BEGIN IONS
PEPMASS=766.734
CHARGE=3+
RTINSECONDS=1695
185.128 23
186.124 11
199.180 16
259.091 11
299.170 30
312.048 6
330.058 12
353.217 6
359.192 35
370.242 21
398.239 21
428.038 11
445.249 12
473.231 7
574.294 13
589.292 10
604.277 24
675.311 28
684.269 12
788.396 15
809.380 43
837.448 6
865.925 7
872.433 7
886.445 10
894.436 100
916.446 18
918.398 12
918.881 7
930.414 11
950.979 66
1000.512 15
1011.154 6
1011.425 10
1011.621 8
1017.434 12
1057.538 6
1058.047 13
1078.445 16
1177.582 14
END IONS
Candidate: LANVLGLPFRDADNEVEAAAGR
Chance of being right: 90%
Other possibilities: none
Mods: none
Intensity explained: 55%
Bond coverage: 9 of 21
Species: Caulobacter vibrioides
Observed mass: 2297.180 Da
Order not shown by the fragments: L1-A2, P8-D13, N14-V16, A18-R22
Marked peaks: y17 2+ (894.436), y18 2+ (950.979), y15 2+ (809.380), b3 (299.170), b2 (185.128), a4 (370.242), b4 (398.239), y9 (916.446), y19 2+ (1000.512), y20 2+ 13C (1058.047), y6 (574.294), y5 (445.249), y16 2+ (865.925), y20 2+ (1057.538)

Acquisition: The sample originates from Caulobacter vibrioides NA1000. Experimental condition: strain: NA1000; material: cells; genotype: wild type; time: exponential phase; medium: PYE; extract: SCX fraction, IMAC phosphopeptide enrichment. Proteins were cut into peptides with trypsin. The fragmentation method was HCD, and the measurements were made on Q Exactive.